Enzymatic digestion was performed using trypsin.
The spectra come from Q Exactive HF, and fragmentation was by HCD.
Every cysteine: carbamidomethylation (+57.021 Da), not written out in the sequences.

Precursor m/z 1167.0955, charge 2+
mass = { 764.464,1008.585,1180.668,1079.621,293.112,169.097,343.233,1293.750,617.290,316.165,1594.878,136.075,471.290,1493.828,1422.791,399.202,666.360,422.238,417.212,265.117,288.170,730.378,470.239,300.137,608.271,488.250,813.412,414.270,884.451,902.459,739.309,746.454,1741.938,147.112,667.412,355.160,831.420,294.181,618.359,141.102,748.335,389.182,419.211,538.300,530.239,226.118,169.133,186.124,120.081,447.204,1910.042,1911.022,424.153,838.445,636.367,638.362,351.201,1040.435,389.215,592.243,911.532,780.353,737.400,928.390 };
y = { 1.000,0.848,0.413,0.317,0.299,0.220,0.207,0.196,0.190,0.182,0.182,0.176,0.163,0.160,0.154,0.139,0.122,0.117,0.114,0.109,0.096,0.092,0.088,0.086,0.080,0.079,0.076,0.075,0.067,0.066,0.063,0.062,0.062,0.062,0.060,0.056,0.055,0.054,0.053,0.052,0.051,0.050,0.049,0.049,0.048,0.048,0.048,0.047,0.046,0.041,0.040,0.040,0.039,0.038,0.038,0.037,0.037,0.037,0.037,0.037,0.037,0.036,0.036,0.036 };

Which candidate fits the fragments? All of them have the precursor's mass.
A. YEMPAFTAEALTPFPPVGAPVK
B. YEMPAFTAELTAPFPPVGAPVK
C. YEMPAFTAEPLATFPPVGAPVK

Final answer: B, YEMPAFTAELTAPFPPVGAPVK. b and y ions matched in the spectrum: 19 for A, 21 for B and 18 for C.

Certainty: firm, 99%
Annotated peaks: 120.081 (immonium F), 136.075 (immonium Y), 141.102 (int(PA-CO)), 147.112 (y1), 169.097 (int(PA)), 226.118 (int(GAP)), 265.117 (a2), 293.112 (b2), 294.181 (int(PPV)), 300.137 (int(MPA)), 316.165 (int(PAF)), 343.233 (y3), 351.201 (int(PPVG)), 414.270 (y4), 417.212 (int(PAFT)), 422.238 (int(PPVGA)), 424.153 (b3), 447.204 (int(MPAF)), 471.290 (y5), 488.250 (int(PAFTA)), 538.300 (int(PFPPV)), 592.243 (b5), 617.290 (int(PAFTAE)), 667.412 (y7), 739.309 (b6), 764.464 (y8), 911.532 (y9), 1008.585 (y10), 1040.435 (b9), 1079.621 (y11), 1180.668 (y12), 1293.750 (y13), 1422.791 (y14), 1493.828 (y15), 1594.878 (y16), 1741.938 (y17), 1910.042 (y19)